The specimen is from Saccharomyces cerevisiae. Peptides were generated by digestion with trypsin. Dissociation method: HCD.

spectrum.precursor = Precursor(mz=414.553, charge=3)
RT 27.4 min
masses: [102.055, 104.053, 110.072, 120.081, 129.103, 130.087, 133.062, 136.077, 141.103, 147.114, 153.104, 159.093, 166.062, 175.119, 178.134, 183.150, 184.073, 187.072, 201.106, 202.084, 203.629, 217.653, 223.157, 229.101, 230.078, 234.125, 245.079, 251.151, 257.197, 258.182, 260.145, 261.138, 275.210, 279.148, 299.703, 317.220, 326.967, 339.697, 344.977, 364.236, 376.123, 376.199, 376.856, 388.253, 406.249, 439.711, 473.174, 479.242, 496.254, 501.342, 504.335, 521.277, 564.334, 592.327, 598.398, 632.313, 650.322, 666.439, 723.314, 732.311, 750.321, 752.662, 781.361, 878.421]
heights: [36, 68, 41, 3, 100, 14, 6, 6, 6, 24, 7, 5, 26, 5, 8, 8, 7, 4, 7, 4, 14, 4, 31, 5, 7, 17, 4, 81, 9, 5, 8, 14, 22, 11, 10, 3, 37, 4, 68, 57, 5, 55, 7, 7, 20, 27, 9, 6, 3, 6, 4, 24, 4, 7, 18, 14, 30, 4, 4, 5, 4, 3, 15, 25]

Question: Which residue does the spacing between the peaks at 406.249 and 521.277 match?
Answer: Gap 115.028: aspartate (D), residue mass 115.027.

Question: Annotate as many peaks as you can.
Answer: y1-H2O 129.103, b2 251.151, immonium M 104.053, b3 364.236, immonium H 110.072, immonium E 102.055, a2 223.157, y5 650.322, y7²⁺ 439.711, y7 878.421, y4 521.277, y1 147.114, y2 275.210, y3 406.249, y6 781.361, y1-NH3 130.087, y3²⁺ 203.629, y5-H2O 632.313, int(PMED) 473.174, y2-H2O 257.197, int(MK) 260.145, y9³⁺ 376.856, b5 592.327, int(PM-CO) 201.106, int(HLPM) 479.242, y2-NH3 258.182, int(PM) 229.101, int(PMEDMK) 732.311, int(ED) 245.079, a5 564.334, y8²⁺ 496.254

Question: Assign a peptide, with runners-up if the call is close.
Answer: IHLPMEDMKK
How sure: 0.99